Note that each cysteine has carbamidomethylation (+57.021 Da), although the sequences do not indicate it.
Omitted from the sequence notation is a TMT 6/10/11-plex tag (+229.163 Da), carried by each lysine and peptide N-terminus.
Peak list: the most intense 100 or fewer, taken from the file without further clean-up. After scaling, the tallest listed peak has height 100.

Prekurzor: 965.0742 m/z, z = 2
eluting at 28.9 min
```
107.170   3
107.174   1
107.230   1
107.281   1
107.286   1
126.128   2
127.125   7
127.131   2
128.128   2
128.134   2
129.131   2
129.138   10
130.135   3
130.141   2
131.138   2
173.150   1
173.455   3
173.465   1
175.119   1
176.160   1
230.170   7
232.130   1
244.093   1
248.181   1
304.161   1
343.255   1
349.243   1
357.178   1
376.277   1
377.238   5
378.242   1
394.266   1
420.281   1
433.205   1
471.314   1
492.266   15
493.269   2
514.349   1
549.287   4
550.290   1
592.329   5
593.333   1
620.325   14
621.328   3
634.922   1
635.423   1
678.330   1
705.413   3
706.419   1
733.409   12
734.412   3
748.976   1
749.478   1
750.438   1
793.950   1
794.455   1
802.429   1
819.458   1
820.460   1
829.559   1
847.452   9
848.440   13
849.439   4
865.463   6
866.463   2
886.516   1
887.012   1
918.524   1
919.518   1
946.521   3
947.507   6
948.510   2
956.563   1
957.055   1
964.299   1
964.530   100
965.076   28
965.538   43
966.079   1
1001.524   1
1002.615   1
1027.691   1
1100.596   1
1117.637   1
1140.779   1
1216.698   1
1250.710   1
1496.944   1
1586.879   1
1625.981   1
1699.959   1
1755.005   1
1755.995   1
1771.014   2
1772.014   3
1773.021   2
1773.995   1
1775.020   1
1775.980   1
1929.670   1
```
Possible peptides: {"LKEVVLQVEEER": "99%"}
Mods: only the fixed ones | Calculated monoisotopic mass: 1928.1348 Da | Bond coverage: 9 of 11 | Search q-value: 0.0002 | Source protein: Myosin-14 (MYH14, Q7Z406) | Protein positions: 1868-1879
Peak annotations: 175.12 [y1]; 304.16 [y2]; 433.21 [y3]; 1001.52 [y8]; 1100.60 [y9]; 1586.88 [y11]; 793.95 [y11(2+)]; 343.26 [b1]; 829.56 [b3]; 1027.69 [b5]; 1140.78 [b6]; 634.92 [b7(2+)]; 1496.94 [b9]; 748.98 [b9(2+)]; 1625.98 [b10]; 492.27 [y8-18(2+)]; 956.56 [parent-17(2+)]; 965.08 [parent(2+)]; 230.17 [tag ion]; 126.13 [reporter ion]; 127.13 [reporter ion]; 127.13 [reporter ion]; 128.13 [reporter ion]; 128.13 [reporter ion]; 129.13 [reporter ion]; 129.14 [reporter ion]; 130.14 [reporter ion]; 130.14 [reporter ion]; 131.14 [reporter ion]; 635.42 [b7(2+) 13C]; 749.48 [b9(2+) 13C]; 794.46 [y11(2+) 13C]

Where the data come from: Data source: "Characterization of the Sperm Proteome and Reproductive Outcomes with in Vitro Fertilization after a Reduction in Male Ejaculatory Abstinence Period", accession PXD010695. The sample was obtained from Homo sapiens. Digestion of the proteins employed trypsin. Setup: Orbitrap Fusion, HCD.